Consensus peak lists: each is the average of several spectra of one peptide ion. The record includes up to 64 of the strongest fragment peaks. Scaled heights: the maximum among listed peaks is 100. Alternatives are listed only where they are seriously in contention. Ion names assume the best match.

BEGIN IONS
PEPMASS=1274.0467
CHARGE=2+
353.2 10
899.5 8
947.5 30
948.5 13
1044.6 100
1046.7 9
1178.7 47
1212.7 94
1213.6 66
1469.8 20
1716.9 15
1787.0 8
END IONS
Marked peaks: {"y9": 1044.6, "y11": 1212.7, "y14": 1469.8, "y17": 1787.0, "b10 or y8": 947.5, "y11 13C": 1213.6}
Best match: GASAETEDADMADAPAPAPMEEDKK
Est. probability: 60%
Next best: anything else 40%

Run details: Organism of origin: Zea mays. Ions fragmented via HCD. Fragments were measured at unit resolution, so match them within 0.5 m/z.